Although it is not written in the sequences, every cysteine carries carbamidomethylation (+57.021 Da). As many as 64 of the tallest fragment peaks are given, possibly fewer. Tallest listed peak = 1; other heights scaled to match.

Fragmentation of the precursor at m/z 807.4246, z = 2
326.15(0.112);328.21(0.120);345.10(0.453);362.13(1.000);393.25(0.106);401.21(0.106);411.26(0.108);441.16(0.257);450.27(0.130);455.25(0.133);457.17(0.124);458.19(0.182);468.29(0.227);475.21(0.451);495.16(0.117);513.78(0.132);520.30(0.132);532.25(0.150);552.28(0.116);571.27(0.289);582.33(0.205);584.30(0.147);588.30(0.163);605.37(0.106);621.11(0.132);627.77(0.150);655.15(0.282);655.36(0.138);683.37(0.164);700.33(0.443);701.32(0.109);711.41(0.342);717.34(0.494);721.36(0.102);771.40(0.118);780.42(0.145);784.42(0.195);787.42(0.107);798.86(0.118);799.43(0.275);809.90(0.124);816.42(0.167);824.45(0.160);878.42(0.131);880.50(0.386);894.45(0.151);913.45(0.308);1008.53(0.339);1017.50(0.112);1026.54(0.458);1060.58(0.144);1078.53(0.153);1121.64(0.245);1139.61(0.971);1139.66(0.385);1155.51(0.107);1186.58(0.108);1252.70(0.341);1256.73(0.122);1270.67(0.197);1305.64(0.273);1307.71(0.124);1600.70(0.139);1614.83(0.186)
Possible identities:
1. IITTGPQSVELINND: 90%
Modified residues: none
Chemical formula: C69H116N18O26
Bonds covered: 6 of 14
From protein: Hypothetical lipoprotein (Fjoh_1435, A5FK08)
Residues: 184-198
Protein's organism: Flavobacterium johnsoniae
Observed mass: 1612.835 Da
Specificity: one end was not made by the enzyme
Residues the ladder does not order: I1-Q7, N13-D15
Ion assignments: y3-NH3 345.10 | y3 362.13 | b4-H2O 411.26 | y4-NH3 458.19 | b5-H2O 468.29 | y4 475.21 | y5-NH3 571.27 | y5 588.30 | y6-NH3 700.33 | b7 711.41 | y6 717.34 | b8-H2O 780.42 | y7 816.42 | b10-H2O 1008.53 | b10 1026.54 | b11-H2O 1121.64 | b11 1139.61 | b12 1252.70

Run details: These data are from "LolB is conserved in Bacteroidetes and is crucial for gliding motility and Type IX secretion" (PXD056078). organism=Flavobacterium johnsoniae. The proteins underwent trypsin digestion. The spectra were recorded on timsTOF Pro.